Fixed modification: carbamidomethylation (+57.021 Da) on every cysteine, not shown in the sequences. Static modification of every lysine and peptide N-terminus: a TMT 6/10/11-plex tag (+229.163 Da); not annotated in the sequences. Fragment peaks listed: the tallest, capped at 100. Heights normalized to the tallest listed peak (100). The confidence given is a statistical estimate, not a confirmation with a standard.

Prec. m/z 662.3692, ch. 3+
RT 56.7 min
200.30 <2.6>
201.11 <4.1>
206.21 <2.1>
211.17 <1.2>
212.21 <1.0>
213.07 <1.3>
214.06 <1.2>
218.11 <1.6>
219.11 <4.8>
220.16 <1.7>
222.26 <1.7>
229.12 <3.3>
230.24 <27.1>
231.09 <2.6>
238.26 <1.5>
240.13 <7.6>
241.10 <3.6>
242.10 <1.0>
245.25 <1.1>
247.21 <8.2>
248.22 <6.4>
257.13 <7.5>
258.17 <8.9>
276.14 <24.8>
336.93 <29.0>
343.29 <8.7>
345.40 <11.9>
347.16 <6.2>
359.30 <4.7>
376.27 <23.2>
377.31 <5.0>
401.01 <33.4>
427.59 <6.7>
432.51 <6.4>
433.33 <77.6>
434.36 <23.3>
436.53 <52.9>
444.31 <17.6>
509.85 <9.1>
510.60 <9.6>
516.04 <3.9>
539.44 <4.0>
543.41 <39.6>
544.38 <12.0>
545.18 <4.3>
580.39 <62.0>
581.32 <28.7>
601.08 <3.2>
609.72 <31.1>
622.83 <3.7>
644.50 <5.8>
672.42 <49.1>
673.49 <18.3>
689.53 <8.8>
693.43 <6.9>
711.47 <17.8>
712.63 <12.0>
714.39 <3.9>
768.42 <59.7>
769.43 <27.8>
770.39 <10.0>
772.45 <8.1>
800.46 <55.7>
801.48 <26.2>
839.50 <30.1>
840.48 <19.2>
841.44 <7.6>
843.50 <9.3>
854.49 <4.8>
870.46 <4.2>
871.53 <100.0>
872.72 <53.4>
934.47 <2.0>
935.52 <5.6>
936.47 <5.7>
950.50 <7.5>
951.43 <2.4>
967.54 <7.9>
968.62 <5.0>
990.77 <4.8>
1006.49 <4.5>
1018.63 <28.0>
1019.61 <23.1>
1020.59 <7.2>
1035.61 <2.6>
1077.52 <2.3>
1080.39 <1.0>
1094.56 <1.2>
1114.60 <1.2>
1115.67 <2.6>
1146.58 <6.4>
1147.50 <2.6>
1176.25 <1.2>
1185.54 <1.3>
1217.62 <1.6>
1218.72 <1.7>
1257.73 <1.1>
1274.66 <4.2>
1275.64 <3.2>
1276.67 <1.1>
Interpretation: LTVEQAFQAGMFGK (99%)
Modified residues: only the fixed ones | Monoisotopic mass: 1984.0858 Da | Cleavages seen: 13 of 13 | Protein match: Epiplakin (Eppk1, Q8R0W0) | Residues: 1631-1644 | Taxon: Mus musculus | Neutral mass: 1984.086 Da
Ions assigned: 336.93 (b4++) | 343.29 (b1) | 359.30 (y1-NH3) | 376.27 (y1) | 377.31 (y1 isotope) | 401.01 (b5++) | 433.33 (y2) | 434.36 (y2 isotope) | 444.31 (b2) | 509.85 (b7++) | 543.41 (b3) | 544.38 (b3 isotope) | 580.39 (y3) | 581.32 (y3 isotope) | 609.72 (b9++) | 672.42 (b4) | 673.49 (b4 isotope) | 693.43 (y4-H2O) | 711.47 (y4) | 768.42 (y5) | 769.43 (y5 isotope) | 772.45 (a5) | 800.46 (b5) | 801.48 (b5 isotope) | 839.50 (y6) | 840.48 (y6 isotope) | 843.50 (a6) | 854.49 (b6-NH3) | 871.53 (b6) | 872.72 (b6 isotope) | 950.50 (y7-NH3) | 951.43 (y7-NH3 isotope) | 967.54 (y7) | 968.62 (y7 isotope) | 1018.63 (b7) | 1019.61 (b7 isotope) | 1114.60 (y8) | 1146.58 (b8) | 1147.50 (b8 isotope) | 1274.66 (b10) | 1275.64 (b10 isotope)

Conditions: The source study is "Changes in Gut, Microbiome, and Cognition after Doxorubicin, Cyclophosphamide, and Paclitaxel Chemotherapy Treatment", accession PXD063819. In terms of species, the sample is from Mus musculus. Enzymatic digestion was performed using trypsin. Mass spectrometer used: Orbitrap Eclipse. Fragment tolerance: 0.5 m/z.